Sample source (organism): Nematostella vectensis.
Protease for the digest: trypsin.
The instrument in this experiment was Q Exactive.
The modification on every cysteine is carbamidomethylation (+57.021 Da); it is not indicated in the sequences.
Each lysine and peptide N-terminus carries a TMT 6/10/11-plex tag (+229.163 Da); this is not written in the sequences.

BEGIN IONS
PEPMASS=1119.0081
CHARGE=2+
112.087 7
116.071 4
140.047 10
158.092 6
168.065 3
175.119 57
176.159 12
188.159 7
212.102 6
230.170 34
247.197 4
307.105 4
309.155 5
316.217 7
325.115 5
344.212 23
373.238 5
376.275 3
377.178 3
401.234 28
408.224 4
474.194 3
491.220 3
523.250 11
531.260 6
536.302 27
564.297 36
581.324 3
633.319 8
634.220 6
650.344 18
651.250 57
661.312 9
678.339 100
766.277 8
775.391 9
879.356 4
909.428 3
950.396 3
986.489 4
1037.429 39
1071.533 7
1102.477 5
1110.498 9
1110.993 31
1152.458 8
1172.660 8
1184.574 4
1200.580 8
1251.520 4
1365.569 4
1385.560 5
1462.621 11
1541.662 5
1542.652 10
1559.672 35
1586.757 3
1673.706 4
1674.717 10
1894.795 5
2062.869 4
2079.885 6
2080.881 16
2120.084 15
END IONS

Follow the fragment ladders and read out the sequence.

For precursor m/z 1119.0081 and charge 2+: neutral mass 2236.002 Da.

y series | from C-terminus | start H2O + H+ (19.018):
y1 175.119: +156.101 = R
y3 377.178: +202.059 = a gap that could be A + M, or D + S
y4 491.220: +114.042 = N
y5 651.250: +160.030 = C(+57.02)
y6 766.277: +115.027 = D
y7 879.356: +113.079 = L/I
y8 950.396: +71.040 = A
y9 1037.429: +87.033 = S
y10 1152.458: +115.029 = D
y11 1251.520: +99.062 = V
y12 1365.569: +114.049 = N
y13 1462.621: +97.052 = P
y14 1559.672: +97.051 = P
y15 1673.706: +114.034 = N
Step from the final y ion to the whole peptide (MH+): 563.30 = a gap, not read here

Stepping through the b ions from the N-terminus, beginning from a proton (1.007):
b1 344.212: +343.205 = N with the terminal +229.16
b2 401.234: +57.022 = G
b3 564.297: +163.063 = Y
b4 678.339: +114.042 = N
b5 775.391: +97.052 = P
b7 986.489: +211.098 = a gap that could be N + P
b9 1200.580: +214.091 = a gap that could be D + V
b(n) 1586.757: +386.177 = a gap, not read here

Putting the steps together: NGYNPPNVDSALDCN[202.059]R. This is not a full sequence. L = Leu or Ile.

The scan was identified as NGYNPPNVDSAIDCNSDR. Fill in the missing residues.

SD accounts for the 202.059 gap (calc. 202.059).
The peptide's calculated mass is 2236.002 Da.

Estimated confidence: 99%
Fragment annotation:
imm(R-NH3)	112.09
y1-NH3	158.09
y1	175.12
internal-NP	212.10
intact tag	230.17
internal-NPP	309.16
a1	316.22
b1	344.21
a2	373.24
y3	377.18
b2	401.23
internal-PPNV	408.22
y4-NH3	474.19
y4	491.22
internal-PPNVD	523.25
a3	536.30
b3	564.30
y5-NH3	634.22
a4	650.34
y5	651.25
b4-NH3	661.31
b4	678.34
y6	766.28
b5	775.39
y7	879.36
y8	950.40
b7	986.49
y9	1037.43
precursor-NH3++	1110.50
y10	1152.46
b9	1200.58
y11	1251.52
y12	1365.57
y13	1462.62
y14-H2O	1541.66
y14-NH3	1542.65
y14	1559.67
b13	1586.76
y15	1673.71